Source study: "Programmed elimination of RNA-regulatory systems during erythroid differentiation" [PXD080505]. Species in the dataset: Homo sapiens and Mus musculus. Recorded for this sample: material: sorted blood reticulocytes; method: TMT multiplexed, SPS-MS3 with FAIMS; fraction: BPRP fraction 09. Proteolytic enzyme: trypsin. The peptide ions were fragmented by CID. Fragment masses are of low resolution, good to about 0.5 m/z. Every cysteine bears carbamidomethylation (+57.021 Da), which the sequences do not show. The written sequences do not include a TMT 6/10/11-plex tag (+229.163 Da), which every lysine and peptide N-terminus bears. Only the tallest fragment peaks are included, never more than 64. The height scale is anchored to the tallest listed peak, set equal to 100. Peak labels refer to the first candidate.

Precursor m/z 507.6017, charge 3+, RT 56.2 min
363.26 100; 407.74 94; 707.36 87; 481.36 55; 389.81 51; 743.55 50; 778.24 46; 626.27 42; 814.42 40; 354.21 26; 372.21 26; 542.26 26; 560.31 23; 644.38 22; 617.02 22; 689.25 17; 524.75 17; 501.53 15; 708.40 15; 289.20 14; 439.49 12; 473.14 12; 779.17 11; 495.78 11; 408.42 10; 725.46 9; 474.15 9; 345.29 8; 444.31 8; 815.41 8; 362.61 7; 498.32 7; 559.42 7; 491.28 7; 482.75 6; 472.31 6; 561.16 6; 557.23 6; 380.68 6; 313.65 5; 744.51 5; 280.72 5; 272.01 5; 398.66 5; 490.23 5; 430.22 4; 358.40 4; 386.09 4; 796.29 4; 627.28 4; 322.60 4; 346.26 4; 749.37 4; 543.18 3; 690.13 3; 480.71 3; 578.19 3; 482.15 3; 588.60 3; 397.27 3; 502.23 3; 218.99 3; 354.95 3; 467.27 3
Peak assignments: none made
Ranked matches: no peptide assigned
Measured neutral mass: 1519.783 Da